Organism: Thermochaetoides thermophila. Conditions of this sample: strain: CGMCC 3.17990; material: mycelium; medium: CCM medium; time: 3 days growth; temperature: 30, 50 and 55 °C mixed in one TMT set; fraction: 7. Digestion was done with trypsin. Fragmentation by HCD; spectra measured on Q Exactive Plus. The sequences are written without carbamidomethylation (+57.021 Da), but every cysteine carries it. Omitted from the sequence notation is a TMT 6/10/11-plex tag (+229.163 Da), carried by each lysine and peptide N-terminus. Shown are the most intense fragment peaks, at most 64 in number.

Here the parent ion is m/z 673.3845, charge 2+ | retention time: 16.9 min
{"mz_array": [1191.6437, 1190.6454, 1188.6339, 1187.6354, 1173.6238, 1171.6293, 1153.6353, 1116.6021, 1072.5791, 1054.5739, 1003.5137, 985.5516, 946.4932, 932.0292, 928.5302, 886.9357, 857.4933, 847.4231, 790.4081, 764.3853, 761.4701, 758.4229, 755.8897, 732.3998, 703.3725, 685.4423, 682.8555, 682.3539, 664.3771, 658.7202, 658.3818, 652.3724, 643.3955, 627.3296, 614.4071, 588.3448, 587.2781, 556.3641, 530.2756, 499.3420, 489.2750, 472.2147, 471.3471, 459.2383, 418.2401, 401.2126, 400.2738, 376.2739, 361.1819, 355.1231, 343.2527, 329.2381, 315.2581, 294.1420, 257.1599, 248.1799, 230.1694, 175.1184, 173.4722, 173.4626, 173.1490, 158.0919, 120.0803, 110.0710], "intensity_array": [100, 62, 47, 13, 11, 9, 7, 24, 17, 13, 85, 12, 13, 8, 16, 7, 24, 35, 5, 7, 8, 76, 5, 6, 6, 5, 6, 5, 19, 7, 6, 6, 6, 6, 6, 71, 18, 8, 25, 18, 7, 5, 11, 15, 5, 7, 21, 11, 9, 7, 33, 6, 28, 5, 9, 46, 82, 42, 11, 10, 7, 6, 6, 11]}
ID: IGVGSDVAGSVR
Probability: 99%
Mods: only the fixed ones | Elemental formula: C54[13C]4H101N16[15N]O19 | Calculated mass: 1344.7564 Da | Explained intensity: 56% | Bond coverage: 11 of 11 | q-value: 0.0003 | Taxon: Chaetomium thermophilum | Measured neutral mass: 1344.754 Da
Fragment assignments: y1 at 175.12, y4 at 418.24, y5 at 489.28, y6 at 588.34, y7 at 703.37, y8 at 790.41, y9 at 847.42, y10 at 946.49, y11 at 1003.51, b1 at 343.25, b2 at 400.27, b3 at 499.34, b4 at 556.36, b5 at 643.40, b6 at 758.42, b7 at 857.49, b8 at 928.53, b9 at 985.55, b10 at 1072.58, y1-NH3 at 158.09, y2-NH3 at 257.16, y4-NH3 at 401.21, b10-H2O at 1054.57, b11-H2O at 1153.64, a1 at 315.26, a3 at 471.35, precursor-H2O^2 at 664.38, whole tag at 230.17